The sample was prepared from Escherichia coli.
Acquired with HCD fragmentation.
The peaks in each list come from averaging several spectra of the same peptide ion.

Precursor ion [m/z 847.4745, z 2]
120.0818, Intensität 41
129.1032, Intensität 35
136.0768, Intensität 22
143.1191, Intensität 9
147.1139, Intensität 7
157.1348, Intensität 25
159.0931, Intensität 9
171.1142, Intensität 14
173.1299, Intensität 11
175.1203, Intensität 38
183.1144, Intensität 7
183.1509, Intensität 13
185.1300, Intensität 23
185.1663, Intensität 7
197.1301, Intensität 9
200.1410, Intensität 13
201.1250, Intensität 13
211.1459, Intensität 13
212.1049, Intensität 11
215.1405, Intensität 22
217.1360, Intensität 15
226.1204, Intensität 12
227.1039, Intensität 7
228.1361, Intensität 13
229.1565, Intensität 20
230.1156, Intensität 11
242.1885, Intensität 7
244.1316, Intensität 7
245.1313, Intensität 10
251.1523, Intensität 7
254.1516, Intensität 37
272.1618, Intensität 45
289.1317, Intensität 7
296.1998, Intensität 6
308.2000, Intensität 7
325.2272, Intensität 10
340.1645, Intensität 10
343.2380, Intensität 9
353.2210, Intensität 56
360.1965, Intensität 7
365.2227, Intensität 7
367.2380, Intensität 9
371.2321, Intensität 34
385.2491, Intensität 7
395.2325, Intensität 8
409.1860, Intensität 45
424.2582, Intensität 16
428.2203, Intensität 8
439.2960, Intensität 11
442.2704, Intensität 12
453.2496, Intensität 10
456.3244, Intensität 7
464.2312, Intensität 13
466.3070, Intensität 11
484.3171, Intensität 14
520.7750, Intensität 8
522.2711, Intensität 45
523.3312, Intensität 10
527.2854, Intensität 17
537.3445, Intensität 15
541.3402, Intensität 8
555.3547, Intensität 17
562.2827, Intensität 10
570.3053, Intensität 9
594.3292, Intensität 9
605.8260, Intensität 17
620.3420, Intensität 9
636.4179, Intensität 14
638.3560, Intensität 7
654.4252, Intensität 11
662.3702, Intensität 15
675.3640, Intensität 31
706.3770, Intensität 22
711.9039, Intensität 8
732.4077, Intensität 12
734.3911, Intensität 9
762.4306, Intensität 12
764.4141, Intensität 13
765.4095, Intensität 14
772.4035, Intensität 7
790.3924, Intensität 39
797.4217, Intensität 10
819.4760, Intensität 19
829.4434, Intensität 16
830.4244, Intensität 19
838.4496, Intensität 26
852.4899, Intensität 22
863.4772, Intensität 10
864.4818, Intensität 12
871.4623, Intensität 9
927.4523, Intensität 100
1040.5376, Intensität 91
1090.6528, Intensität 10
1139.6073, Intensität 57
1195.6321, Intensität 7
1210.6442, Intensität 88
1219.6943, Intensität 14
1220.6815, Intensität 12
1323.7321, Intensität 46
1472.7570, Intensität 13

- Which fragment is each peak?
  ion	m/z
y1	175.1203
y5	562.2827
y6	675.3640
y7	790.3924
y8	927.4523
y8^2+	464.2312
y9	1040.5376
y9^2+	520.7750
y10	1139.6073
y10^2+	570.3053
y11	1210.6442
y11^2+	605.8260
y12	1323.7321
y12^2+	662.3702
y13^2+	711.9039
y14^2+	762.4306
b2	171.1142
b3	272.1618
b4	371.2321
b5	484.3171
b6	555.3547
b7	654.4252
b3-H2O	254.1516
b4-H2O	353.2210
b5-H2O	466.3070
b6-H2O	537.3445
b7-H2O	636.4179
a2	143.1191
a4	343.2380
a5	456.3244
IA-CO internal	157.1348
TV-CO internal	173.1299
TV-H2O internal	183.1144
IA internal	185.1300
LT-H2O internal	197.1301
IN-CO internal	200.1410
TV internal	201.1250
LT internal	215.1405
IN internal	228.1361
LH internal	251.1523
TVIA internal	385.2491

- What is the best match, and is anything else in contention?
  GLTVIAVLHDINMAAR [99%]

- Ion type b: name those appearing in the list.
  b2, b3, b4, b5, b6 and b7.